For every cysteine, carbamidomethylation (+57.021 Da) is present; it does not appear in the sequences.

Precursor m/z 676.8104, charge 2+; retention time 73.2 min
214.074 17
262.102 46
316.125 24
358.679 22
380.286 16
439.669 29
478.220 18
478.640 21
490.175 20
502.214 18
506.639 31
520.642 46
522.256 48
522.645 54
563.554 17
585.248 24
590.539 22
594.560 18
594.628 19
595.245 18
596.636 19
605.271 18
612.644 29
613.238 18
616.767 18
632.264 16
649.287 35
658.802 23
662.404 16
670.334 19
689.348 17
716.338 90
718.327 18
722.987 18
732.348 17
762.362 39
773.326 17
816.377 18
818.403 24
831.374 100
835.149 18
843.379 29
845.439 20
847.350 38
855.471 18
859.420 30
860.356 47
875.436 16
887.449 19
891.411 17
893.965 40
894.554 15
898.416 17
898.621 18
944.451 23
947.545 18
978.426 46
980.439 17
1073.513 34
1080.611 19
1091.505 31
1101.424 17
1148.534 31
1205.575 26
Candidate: LSEGSEIDFLGGE (99%)
Precursor mass error: -6.0 ppm
Bond coverage: 6 of 12
Neutral mass: 1351.606 Da
Stretches of unproven order: L1-I7
Peak labels:
m/z 831.374: b8
m/z 716.338: b7
m/z 522.256: y5
m/z 978.426: b9
m/z 262.102: y3
m/z 1073.513: b10-H2O
m/z 1091.505: b10
m/z 1148.534: b11
m/z 1205.575: b12
m/z 585.248: b6-H2O
m/z 732.348: y7-H2O

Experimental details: Digestion: trypsin. Acquisition was done on timsTOF Pro.